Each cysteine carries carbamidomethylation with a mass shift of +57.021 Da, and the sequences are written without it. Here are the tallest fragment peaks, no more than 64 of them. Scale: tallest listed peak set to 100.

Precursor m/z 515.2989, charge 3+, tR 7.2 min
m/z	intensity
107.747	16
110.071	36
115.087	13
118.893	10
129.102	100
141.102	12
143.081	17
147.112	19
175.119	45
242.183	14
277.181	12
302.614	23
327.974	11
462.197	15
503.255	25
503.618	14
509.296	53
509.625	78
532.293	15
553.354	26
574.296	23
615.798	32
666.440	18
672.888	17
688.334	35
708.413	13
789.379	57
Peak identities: [(175.119, "y1"), (553.354, "y4"), (277.181, "y4^2"), (666.440, "y5"), (672.888, "y11^2"), (708.413, "y12^2"), (509.296, "precursor-H2O^3"), (509.625, "precursor-NH3^3"), (110.071, "imm(H)")]
Proposed sequence: QAKEQGVHLHLKR (confidence 90%)
Molecular formula: C67H114N24O18 | Monoisotopic mass: 1542.8743 Da | Explained intensity: 40% | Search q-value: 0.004 | Precursor neutral mass: 1542.875 Da | Order taken from the database: K3-H8, H10-K12

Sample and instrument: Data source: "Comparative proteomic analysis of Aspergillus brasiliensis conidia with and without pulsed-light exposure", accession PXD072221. The sample originates from Aspergillus brasiliensis CBS 101740. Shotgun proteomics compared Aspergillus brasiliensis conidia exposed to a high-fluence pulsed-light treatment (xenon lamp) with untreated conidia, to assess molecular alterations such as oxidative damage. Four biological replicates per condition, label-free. Sample details: strain: CBS 101740; material: conidia; treatment: untreated control; dose: 0 J/cm2. Cleavage enzyme: trypsin. Instrument = Q Exactive HF.